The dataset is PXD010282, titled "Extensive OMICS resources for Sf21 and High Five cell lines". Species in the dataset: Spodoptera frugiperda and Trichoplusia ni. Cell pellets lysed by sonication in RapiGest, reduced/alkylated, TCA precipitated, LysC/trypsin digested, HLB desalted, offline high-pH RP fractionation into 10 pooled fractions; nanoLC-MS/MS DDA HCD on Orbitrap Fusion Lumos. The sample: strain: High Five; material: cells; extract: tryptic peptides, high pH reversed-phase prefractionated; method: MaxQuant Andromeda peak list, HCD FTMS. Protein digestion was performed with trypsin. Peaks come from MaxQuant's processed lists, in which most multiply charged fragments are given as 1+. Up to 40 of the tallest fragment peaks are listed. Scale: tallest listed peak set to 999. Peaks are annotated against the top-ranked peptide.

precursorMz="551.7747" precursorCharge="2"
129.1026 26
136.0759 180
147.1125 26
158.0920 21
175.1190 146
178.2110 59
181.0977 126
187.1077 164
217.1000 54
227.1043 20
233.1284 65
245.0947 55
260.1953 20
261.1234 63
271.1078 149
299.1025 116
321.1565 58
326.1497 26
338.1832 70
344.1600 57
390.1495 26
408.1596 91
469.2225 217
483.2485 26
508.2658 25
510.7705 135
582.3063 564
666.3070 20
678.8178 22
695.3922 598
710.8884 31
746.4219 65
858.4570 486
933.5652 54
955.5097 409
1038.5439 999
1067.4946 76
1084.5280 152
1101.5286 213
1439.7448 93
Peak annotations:
175.1190: y1
338.1832: y2
469.2225: y3
582.3063: y4
695.3922: y5
858.4570: y6
955.5097: y7
245.0947: b2
408.1596: b3
158.0920: y1-NH3
321.1565: y2-NH3
181.0977: b2-CH4SO
344.1600: b3-CH4SO
390.1495: b3-H2O
217.1000: a2
233.1284: internal PY-CO
261.1234: internal PY
136.0759: imm Y
Suggested sequence: M[+15.9949]PYLLMYR (confidence 99%)
Elemental formula: C51H79N11O12S2
Error: -0.2 ppm
Bonds covered: 7 of 7
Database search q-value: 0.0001
Neutral mass: 1101.535 Da
Order not fixed by the main ion series: none